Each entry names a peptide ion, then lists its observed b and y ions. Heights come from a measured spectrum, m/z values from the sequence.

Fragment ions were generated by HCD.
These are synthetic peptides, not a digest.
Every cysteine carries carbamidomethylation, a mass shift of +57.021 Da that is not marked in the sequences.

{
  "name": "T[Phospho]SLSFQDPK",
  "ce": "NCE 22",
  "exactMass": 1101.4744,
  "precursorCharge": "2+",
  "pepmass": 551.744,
  "peak_list": [[147.113, 0.02, "y_1"], [244.166, 1.00, "y_2"], [269.053, 0.03, "b_2"], [359.193, 0.09, "y_3"], [382.137, 0.14, "b_3"], [417.721, 0.17, "y_7++"], [461.237, 0.07, "y_8++"], [487.251, 0.13, "y_4"], [634.320, 0.22, "y_5"], [721.352, 0.84, "y_6"], [834.436, 0.19, "y_7"], [921.468, 0.30, "y_8"]]
}

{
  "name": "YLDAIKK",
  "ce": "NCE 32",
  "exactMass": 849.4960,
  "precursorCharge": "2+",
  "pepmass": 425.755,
  "peak_list": [[147.113, 0.12, "y_1"], [275.208, 0.38, "y_2"], [277.155, 0.14, "b_2"], [344.224, 0.03, "y_6++"], [388.292, 0.08, "y_3"], [392.182, 0.10, "b_3"], [459.329, 0.20, "y_4"], [463.219, 0.04, "b_4"], [574.356, 1.00, "y_5"], [687.440, 0.48, "y_6"]]
}

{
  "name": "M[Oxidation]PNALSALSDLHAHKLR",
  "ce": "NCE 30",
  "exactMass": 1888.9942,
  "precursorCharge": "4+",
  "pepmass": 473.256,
  "peak_list": [[175.119, 0.05, "y_1"], [245.095, 0.04, "b_2"], [288.203, 0.03, "y_2"], [359.138, 0.03, "b_3"], [359.537, 0.04, "y_9+++"], [381.230, 0.12, "y_6++"], [397.232, 0.04, "y_10+++"], [416.298, 0.05, "y_3"], [430.175, 0.26, "b_4"], [437.772, 0.19, "y_7++"], [495.286, 0.15, "y_8++"], [538.802, 1.00, "y_9++"], [543.260, 0.11, "b_5"], [553.357, 0.08, "y_4"], [595.344, 0.41, "y_10++"], [624.394, 0.13, "y_5"], [630.292, 0.07, "b_6"], [630.862, 0.16, "y_11++"], [674.378, 0.21, "y_12++"], [701.329, 0.09, "b_7"], [761.453, 0.06, "y_6"], [1076.596, 0.01, "y_9"]]
}

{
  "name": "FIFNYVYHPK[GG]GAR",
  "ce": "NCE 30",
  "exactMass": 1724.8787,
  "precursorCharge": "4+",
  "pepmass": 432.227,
  "peak_list": [[175.119, 0.09, "y_1"], [261.160, 0.20, "b_2"], [303.178, 0.04, "y_3"], [321.688, 0.15, "y_5++"], [390.217, 0.18, "y_6++"], [408.228, 0.04, "b_3"], [471.749, 0.30, "y_7++"], [521.283, 0.13, "y_8++"], [522.271, 0.09, "b_4"], [545.315, 0.03, "y_4"], [602.815, 0.06, "y_9++"], [642.368, 1.00, "y_5"], [659.836, 0.03, "y_10++"], [685.334, 0.08, "b_5"], [733.370, 0.02, "y_11++"], [779.427, 0.08, "y_6"], [942.490, 0.03, "y_7"]]
}

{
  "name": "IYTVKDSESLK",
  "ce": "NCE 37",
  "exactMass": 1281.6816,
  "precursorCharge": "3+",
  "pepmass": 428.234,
  "peak_list": [[147.113, 0.74, "y_1"], [260.197, 0.24, "y_2"], [277.155, 0.11, "b_2"], [347.229, 0.45, "y_3"], [378.202, 0.03, "b_3"], [403.716, 0.32, "y_7++"], [404.216, 0.12, "b_7++"], [453.251, 0.08, "y_8++"], [476.271, 0.10, "y_4"], [477.271, 0.02, "b_4"], [503.774, 0.12, "y_9++"], [563.304, 0.54, "y_5"], [585.306, 0.05, "y_10++"], [678.330, 1.00, "y_6"], [806.425, 0.93, "y_7"], [807.425, 0.35, "b_7"], [905.494, 0.21, "y_8"], [1006.542, 0.07, "y_9"]]
}

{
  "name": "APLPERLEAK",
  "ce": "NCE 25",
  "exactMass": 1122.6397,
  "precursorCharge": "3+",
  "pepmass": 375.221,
  "peak_list": [[147.113, 0.04, "y_1"], [169.097, 0.09, "b_2"], [218.150, 0.12, "y_2"], [282.181, 0.01, "b_3"], [421.740, 1.00, "y_7++"], [478.282, 0.31, "y_8++"], [526.809, 0.16, "y_9++"], [745.420, 0.01, "y_6"], [842.473, 0.15, "y_7"]]
}

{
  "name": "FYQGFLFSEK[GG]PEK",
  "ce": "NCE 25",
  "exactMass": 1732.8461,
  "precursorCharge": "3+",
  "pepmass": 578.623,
  "peak_list": [[147.113, 0.33, "y_1"], [187.108, 0.08, "y_3++"], [311.139, 0.36, "b_2"], [372.698, 0.06, "y_5++"], [373.208, 0.54, "y_3"], [416.214, 0.26, "y_6++"], [439.198, 0.12, "b_3"], [489.748, 0.33, "y_7++"], [496.219, 0.06, "b_4"], [546.290, 0.09, "y_8++"], [615.346, 0.30, "y_4"], [643.287, 0.24, "b_5"], [648.335, 0.27, "y_10++"], [712.364, 0.66, "y_11++"], [744.389, 0.45, "y_5"], [756.372, 0.32, "b_6"], [793.896, 0.38, "y_12++"], [831.421, 1.00, "y_6"], [978.489, 0.62, "y_7"], [1091.573, 0.16, "y_8"]]
}

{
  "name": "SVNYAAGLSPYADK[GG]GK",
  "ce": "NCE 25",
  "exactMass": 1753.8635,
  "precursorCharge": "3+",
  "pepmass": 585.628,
  "peak_list": [[147.113, 0.02, "y_1"], [187.108, 0.34, "b_2"], [204.134, 0.05, "y_2"], [301.151, 0.16, "b_3"], [446.272, 0.10, "y_3"], [446.730, 0.97, "y_7++"], [464.214, 0.07, "b_4"], [490.246, 0.28, "y_8++"], [535.251, 0.05, "b_5"], [561.299, 0.15, "y_4"], [575.299, 0.04, "y_10++"], [610.817, 0.13, "y_11++"], [632.336, 0.30, "y_5"], [646.336, 0.20, "y_12++"], [663.310, 0.11, "b_7"], [727.867, 0.16, "y_13++"], [776.394, 0.16, "b_8"], [784.889, 0.38, "y_14++"], [795.400, 0.21, "y_6"], [863.426, 0.07, "b_9"], [892.452, 1.00, "y_7"], [979.484, 0.50, "y_8"], [1092.568, 0.07, "y_9"], [1149.590, 0.17, "y_10"], [1220.627, 0.15, "y_11"], [1291.664, 0.09, "y_12"]]
}

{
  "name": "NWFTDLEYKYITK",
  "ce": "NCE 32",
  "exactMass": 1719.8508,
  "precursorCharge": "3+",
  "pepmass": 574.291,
  "peak_list": [[147.113, 0.18, "y_1"], [248.160, 0.36, "y_2"], [301.130, 0.22, "b_2"], [326.705, 0.01, "y_5++"], [361.245, 0.11, "y_3"], [408.237, 0.16, "y_6++"], [448.198, 0.05, "b_3"], [524.308, 0.27, "y_4"], [529.300, 0.34, "y_8++"], [586.814, 0.27, "y_9++"], [637.337, 0.88, "y_10++"], [652.403, 0.16, "y_5"], [710.872, 1.00, "y_11++"], [803.911, 0.02, "y_12++"], [815.466, 0.42, "y_6"], [944.509, 0.36, "y_7"], [1057.593, 0.18, "y_8"], [1172.620, 0.24, "y_9"], [1273.667, 0.12, "y_10"]]
}

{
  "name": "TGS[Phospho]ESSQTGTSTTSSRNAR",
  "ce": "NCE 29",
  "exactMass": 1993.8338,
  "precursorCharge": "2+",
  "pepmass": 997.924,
  "peak_list": [[175.119, 0.16, "y_1"], [246.156, 0.07, "y_2"], [360.199, 0.09, "y_3"], [569.284, 0.10, "y_11++"], [619.808, 0.19, "y_12++"], [683.837, 0.21, "y_13++"], [727.353, 0.39, "y_14++"], [770.869, 0.79, "y_15++"], [791.412, 0.07, "y_7"], [835.390, 1.00, "y_16++"], [918.890, 0.46, "y_17++"], [979.492, 0.09, "y_9"], [1080.539, 0.06, "y_10"], [1137.561, 0.11, "y_11"], [1238.608, 0.06, "y_12"]]
}

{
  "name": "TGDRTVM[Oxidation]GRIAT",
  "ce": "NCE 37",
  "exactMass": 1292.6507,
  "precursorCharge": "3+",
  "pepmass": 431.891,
  "peak_list": [[120.066, 0.65, "y_1"], [159.076, 0.30, "b_2"], [191.103, 0.15, "y_2"], [430.204, 0.35, "b_4"], [495.743, 0.30, "b_9++"], [510.785, 0.25, "y_9++"], [517.309, 0.95, "y_5"], [531.252, 0.35, "b_5"], [568.298, 0.25, "y_10++"], [587.803, 0.15, "b_11++"], [596.809, 1.00, "y_11++"], [630.321, 0.25, "b_6"], [664.345, 0.50, "y_6"], [763.413, 0.05, "y_7"], [864.461, 0.10, "y_8"]]
}